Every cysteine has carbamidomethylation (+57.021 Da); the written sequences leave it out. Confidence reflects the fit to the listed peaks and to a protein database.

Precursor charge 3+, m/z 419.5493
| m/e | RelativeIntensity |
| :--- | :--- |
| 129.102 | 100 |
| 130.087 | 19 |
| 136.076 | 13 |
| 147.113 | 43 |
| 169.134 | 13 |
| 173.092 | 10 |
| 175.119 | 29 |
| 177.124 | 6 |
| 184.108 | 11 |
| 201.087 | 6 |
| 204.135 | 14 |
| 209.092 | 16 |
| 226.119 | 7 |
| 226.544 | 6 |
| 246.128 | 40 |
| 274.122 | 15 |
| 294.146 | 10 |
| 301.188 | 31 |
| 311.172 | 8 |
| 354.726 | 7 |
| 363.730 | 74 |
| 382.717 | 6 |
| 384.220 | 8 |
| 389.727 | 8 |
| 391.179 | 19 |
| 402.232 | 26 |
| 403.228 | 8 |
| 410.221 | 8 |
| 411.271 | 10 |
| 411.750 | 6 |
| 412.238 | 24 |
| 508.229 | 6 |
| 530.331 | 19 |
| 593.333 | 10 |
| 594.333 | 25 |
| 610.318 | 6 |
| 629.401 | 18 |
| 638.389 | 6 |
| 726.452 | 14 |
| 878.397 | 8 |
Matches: {"IKHSVGHCYR": "90%"}
Modified residues: only the fixed ones
Share of listed intensity explained: 8%
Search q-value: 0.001
Protein's organism: Fervidobacterium pennivorans
Stretches of unproven order: I1-K2, S4-Y9
Fragment matches: 136.076 (immonium Y) | 175.119 (y1) | 508.229 (y8(2+)) | 878.397 (y7)

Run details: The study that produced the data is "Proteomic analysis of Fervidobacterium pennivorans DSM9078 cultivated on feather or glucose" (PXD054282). Sample: Fervidobacterium pennivorans DSM 9078. Sample conditions: strain: DSM 9078; genome: CP003260. The proteins underwent trypsin digestion. The mass spectrometer was Orbitrap Exploris 480.